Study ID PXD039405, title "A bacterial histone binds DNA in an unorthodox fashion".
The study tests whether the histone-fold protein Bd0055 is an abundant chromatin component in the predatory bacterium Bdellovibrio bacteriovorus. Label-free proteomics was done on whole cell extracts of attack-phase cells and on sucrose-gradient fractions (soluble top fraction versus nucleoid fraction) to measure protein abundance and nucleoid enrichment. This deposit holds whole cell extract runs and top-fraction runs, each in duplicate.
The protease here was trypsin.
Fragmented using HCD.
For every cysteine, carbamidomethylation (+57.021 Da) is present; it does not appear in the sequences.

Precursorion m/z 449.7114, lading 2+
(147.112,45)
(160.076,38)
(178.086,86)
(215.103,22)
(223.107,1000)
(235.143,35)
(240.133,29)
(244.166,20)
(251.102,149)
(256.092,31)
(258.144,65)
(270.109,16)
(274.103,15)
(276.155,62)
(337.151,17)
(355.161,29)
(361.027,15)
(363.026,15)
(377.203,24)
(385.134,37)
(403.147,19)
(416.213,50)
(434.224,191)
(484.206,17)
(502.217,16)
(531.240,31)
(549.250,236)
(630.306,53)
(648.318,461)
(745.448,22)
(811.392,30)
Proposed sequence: SYVDGTEK [0.99]
Modifications: none | Calculated monoisotopic mass: 897.4080 Da | Precursor mass error: +0.3 ppm | Intensity explained: 85% | Bond coverage: 6 of 7 | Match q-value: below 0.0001 | Precursor neutral mass: 897.408 Da
Ions assigned:
mz,ion
147.112,y1+
215.103,int. VD
223.107,a2+
251.102,b2+
256.092,int. DGT-H2O
258.144,y2-H2O+
274.103,int. DGT
276.155,y2+
377.203,y3+
403.147,int. DGTE
416.213,y4-H2O+
434.224,y4+
531.240,y5-H2O+
549.250,y5+
630.306,y6-H2O+
648.318,y6+